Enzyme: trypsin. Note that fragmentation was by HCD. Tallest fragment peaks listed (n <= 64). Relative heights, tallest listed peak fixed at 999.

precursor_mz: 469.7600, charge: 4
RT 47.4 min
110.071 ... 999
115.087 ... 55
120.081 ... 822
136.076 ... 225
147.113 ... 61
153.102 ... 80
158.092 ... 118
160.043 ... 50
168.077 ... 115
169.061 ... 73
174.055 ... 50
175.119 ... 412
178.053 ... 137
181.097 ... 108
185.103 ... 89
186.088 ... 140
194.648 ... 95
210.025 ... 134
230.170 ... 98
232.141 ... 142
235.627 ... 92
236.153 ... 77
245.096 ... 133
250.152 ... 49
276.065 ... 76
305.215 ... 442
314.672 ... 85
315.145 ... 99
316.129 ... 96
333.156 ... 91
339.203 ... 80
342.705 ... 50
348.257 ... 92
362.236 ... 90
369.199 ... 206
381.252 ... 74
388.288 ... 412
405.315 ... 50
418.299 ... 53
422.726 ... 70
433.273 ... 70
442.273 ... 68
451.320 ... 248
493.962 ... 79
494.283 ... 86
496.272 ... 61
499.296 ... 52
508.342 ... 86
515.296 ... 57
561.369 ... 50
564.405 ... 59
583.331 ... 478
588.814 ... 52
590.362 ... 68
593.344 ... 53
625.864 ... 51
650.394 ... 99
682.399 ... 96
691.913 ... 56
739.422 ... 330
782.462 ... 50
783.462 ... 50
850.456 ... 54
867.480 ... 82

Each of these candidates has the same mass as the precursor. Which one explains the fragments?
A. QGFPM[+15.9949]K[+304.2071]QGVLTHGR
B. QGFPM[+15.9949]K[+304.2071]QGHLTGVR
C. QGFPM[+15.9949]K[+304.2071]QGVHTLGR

A
Ion types: b and y; matched: 13 for A, 9 for B and 10 for C.

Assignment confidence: strong
Not ruled out: QGFP[+15.9949]MK[+304.2071]QGVLTHGR	very weak
Explained peaks for the first candidate:
110.071	imm(H)
120.081	imm(F)
158.092	a2
168.077	b2-H2O
169.061	b2-NH3
175.119	y1
185.103	y3++
186.088	b2
232.141	y2
235.627	y4++
245.096	internal PM[+15.9949]
305.215	whole tag
315.145	b3-H2O
316.129	b3-NH3
333.156	b3
369.199	y3
496.272	b6-H2O++
515.296	y11+++
561.369	internal K[+304.2071]Q
583.331	y5
588.814	b8-H2O++
650.394	y9++
682.399	y6
739.422	y7
850.456	y8-NH3
867.480	y8